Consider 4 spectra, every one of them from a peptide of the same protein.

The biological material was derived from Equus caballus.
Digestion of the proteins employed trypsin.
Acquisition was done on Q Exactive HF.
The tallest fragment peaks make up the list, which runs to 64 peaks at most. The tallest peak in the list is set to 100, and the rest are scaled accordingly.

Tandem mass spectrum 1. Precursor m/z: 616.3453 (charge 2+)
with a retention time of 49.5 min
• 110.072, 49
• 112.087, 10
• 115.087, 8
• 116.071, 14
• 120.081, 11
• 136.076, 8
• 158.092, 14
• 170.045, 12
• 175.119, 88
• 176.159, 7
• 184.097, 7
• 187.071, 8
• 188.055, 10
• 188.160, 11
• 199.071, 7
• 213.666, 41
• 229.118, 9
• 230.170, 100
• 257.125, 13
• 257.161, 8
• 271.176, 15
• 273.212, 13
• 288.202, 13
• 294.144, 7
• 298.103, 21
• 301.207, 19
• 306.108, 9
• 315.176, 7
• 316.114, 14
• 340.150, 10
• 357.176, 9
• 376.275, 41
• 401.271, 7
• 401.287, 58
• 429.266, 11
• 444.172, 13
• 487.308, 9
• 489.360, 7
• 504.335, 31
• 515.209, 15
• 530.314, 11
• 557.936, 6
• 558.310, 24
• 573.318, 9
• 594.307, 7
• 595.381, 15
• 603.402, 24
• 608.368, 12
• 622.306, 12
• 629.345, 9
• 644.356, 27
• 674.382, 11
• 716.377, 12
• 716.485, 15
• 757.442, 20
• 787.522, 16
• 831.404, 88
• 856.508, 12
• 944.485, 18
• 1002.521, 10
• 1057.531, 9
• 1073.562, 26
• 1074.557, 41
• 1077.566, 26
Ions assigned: 175.119 -> y1 | 288.202 -> y2 | 401.287 -> y3 | 674.382 -> y6 | 301.207 -> b1 | 429.266 -> b2 | 558.310 -> b3 | 629.345 -> b4 | 716.377 -> b5 | 831.404 -> b6 | 944.485 -> b7 | 158.092 -> y1-NH3 | 271.176 -> y2-NH3 | 273.212 -> a1 | 401.271 -> a2 | 530.314 -> a3 | 112.087 -> Imm-R-NH3 | 230.170 -> tag ion
Peptide call: (tmt)-AQEASDLLR
Certainty: 0.99

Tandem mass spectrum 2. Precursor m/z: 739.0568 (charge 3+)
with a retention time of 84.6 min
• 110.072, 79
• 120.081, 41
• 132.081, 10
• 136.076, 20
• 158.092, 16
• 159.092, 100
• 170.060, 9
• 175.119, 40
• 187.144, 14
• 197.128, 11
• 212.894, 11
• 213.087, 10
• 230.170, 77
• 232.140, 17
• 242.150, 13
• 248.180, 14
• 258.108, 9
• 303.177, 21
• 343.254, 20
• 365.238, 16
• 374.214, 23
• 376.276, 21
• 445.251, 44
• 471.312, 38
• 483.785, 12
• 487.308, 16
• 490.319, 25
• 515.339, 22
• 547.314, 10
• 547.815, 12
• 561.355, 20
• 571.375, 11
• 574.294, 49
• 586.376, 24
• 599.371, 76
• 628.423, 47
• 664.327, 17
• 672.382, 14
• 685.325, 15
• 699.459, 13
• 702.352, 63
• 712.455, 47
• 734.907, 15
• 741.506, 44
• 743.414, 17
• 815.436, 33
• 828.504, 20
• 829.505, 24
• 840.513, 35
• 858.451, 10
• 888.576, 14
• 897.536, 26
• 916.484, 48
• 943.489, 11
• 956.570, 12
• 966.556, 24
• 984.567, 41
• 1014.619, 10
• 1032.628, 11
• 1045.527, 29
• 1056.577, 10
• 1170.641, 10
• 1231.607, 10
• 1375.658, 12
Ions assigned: 175.119 -> y1 | 232.140 -> y2 | 303.177 -> y3 | 374.214 -> y4 | 445.251 -> y5 | 574.294 -> y6 | 702.352 -> y7 | 815.436 -> y8 | 916.484 -> y9 | 1045.527 -> y10 | 1231.607 -> y11 | 1375.658 -> y13 | 343.254 -> b1 | 471.312 -> b2 | 599.371 -> b3 | 712.455 -> b4 | 840.513 -> b5 | 897.536 -> b6 | 984.567 -> b7 | 1170.641 -> b8 | 158.092 -> y1-NH3 | 685.325 -> y7-NH3 | 966.556 -> b7-H2O | 571.375 -> a3 | 956.570 -> a7 | 242.150 -> internal QL | 258.108 -> internal QE | 159.092 -> Imm-W | 230.170 -> tag ion
Peptide call: (tmt)-LQQLQGSWETLQEAAAGR
Certainty: 0.99

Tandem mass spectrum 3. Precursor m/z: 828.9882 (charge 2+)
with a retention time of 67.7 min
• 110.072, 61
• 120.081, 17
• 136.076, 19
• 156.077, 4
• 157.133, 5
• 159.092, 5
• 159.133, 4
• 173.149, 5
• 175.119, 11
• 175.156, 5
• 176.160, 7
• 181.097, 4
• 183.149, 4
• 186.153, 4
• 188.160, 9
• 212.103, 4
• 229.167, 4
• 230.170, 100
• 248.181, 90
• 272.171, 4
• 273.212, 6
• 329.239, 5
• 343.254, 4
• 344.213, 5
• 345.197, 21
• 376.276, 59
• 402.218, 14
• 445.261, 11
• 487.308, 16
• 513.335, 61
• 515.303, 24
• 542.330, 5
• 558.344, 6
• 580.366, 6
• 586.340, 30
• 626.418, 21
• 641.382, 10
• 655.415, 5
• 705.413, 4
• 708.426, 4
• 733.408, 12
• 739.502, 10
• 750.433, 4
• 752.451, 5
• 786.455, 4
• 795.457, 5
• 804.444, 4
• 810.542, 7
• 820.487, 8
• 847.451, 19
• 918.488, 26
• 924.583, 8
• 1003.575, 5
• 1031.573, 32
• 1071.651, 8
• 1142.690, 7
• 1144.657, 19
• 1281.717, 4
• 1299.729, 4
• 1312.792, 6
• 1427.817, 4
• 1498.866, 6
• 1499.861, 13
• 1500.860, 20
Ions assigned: 376.276 -> y1 | 513.335 -> y2 | 626.418 -> y3 | 739.502 -> y4 | 810.542 -> y5 | 924.583 -> y6 | 1071.651 -> y7 | 1142.690 -> y8 | 1312.792 -> y10 | 345.197 -> b1 | 402.218 -> b2 | 515.303 -> b3 | 586.340 -> b4 | 733.408 -> b5 | 847.451 -> b6 | 918.488 -> b7 | 1031.573 -> b8 | 1144.657 -> b9 | 1281.717 -> b10 | 487.308 -> a3 | 558.344 -> a4 | 705.413 -> a5 | 1003.575 -> a8 | 820.487 -> precursor-NH3 2+ | 110.072 -> Imm-H | 120.081 -> Imm-F | 230.170 -> tag ion
Peptide call: (tmt)-DGLAFNALIHK(tmt)
Certainty: 0.99

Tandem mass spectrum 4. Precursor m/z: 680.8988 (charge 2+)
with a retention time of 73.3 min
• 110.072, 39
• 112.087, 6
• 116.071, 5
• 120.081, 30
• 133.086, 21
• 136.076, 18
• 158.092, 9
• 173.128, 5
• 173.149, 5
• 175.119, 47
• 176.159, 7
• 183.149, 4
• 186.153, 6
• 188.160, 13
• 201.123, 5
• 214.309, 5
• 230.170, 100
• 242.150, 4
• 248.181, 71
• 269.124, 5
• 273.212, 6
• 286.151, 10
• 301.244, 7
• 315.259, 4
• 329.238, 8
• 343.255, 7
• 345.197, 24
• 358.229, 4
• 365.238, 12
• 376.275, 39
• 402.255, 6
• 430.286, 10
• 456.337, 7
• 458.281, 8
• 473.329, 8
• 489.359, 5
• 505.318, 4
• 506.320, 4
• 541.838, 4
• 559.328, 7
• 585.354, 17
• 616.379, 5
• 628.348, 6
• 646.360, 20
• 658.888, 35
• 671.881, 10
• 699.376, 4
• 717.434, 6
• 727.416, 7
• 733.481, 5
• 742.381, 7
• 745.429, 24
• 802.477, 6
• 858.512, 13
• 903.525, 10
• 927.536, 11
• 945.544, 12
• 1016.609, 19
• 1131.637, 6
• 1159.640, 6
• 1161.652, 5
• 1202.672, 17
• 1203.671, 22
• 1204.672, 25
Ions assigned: 175.119 -> y1 | 616.379 -> y5 | 358.229 -> y6 2+ | 802.477 -> y7 | 903.525 -> y8 | 1016.609 -> y9 | 345.197 -> b1 | 458.281 -> b2 | 559.328 -> b3 | 646.360 -> b4 | 745.429 -> b5 | 858.512 -> b6 | 945.544 -> b7 | 158.092 -> y1-NH3 | 286.151 -> y2-NH3 | 628.348 -> b4-H2O | 727.416 -> b5-H2O | 927.536 -> b7-H2O | 430.286 -> a2 | 717.434 -> a5 | 112.087 -> Imm-R-NH3 | 230.170 -> tag ion
Peptide call: (tmt)-DLTSVLSLQR
Certainty: 0.99

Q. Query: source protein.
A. Spectrin beta chain (SPTB, A0A3Q2HTV6).